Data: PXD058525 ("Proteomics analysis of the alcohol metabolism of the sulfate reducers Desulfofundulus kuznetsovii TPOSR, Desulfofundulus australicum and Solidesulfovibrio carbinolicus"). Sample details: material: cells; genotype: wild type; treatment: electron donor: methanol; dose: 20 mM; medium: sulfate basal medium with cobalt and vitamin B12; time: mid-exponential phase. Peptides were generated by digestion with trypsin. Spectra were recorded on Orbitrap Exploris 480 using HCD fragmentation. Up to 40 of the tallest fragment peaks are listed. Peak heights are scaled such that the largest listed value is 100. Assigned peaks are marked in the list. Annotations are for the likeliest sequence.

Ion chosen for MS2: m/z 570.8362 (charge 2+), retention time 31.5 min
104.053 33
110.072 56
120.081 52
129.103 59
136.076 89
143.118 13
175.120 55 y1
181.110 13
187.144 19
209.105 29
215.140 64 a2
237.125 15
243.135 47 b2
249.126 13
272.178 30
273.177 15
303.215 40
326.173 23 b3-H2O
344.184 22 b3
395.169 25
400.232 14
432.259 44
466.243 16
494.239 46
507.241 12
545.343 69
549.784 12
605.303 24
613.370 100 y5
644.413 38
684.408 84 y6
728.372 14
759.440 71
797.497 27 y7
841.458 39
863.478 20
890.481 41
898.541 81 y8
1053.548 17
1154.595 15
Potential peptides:
  LETIAPLLDR (0.99)
PTMs: none
Theoretical neutral mass: 1139.6550 Da
Error: +2.5 ppm
Matched intensity: 34%
Precursor neutral mass: 1139.658 Da
Order not fixed by the main ion series: L1-E2, P6-D9
Likely also present: HADAVKFDELTYMDVLEKR, 4+, precursor 570.79. Ions: b2 at 209.11; y2 at 303.22; b4 at 395.17; y3 at 432.26; b5 at 494.24; y4 at 545.34; y5 at 644.41; y6 at 759.44; y7 at 890.48; y8 at 1053.55; y9 at 1154.60